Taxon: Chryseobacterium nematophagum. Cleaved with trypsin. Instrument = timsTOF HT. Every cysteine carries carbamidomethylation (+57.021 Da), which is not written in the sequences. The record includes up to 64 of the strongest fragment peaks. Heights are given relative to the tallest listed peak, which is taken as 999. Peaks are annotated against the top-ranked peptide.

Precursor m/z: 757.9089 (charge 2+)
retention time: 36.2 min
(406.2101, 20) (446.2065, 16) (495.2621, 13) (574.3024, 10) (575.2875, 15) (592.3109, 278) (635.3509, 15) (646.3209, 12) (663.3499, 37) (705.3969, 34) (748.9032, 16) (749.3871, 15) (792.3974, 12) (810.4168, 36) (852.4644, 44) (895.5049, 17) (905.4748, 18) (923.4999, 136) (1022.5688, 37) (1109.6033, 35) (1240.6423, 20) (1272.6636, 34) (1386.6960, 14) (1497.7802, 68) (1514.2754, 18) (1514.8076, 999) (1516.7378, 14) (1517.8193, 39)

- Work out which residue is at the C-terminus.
  Lysine, K.

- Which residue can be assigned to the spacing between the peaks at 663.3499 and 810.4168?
  It works out to 147.0669, which fits phenylalanine (F) (residue mass 147.0684).

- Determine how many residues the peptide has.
  13 residues.

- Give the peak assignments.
  495.2621 (y4); 592.3109 (y5); 705.3969 (y6); 852.4644 (y7); 1022.5688 (y9); 1109.6033 (y10); 1272.6636 (y11); 1386.6960 (y12); 406.2101 (b3); 663.3499 (b6); 810.4168 (b7); 923.4999 (b8); 1240.6423 (b11); 575.2875 (y5-NH3); 646.3209 (b6-NH3); 792.3974 (b7-H2O); 635.3509 (a6); 895.5049 (a8); 748.9032 (parent-H2O++); 749.3871 (parent-NH3++); 1514.8076 (parent); 446.2065 (int PGYQ)

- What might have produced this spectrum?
  - KNYSGIFIPGYQK: 99%